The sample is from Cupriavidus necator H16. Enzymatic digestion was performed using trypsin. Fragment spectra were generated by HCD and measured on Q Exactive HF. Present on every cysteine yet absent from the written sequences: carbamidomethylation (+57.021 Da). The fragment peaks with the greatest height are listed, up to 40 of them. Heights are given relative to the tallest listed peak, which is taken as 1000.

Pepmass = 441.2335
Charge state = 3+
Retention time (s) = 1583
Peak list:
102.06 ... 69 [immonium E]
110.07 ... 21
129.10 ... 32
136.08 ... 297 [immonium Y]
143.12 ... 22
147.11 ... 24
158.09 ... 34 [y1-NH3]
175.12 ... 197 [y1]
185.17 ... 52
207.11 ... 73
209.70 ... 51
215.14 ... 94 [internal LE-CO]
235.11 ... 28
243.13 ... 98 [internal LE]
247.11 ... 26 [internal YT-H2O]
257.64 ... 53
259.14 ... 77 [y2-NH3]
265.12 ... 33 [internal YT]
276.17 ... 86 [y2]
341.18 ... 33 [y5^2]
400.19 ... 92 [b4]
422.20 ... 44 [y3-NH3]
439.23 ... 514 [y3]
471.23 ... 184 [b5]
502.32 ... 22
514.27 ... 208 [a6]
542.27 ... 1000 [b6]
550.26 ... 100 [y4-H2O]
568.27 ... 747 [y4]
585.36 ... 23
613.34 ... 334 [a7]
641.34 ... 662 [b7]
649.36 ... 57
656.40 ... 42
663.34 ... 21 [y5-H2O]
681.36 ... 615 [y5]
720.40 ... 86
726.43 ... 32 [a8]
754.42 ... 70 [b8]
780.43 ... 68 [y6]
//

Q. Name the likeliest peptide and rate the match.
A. ARGDAAVLEYTR
Chance of being right: 0.99

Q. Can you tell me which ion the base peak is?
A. m/z 542.27, ion b6, the first 6 residues (ARGDAA), charge 1+.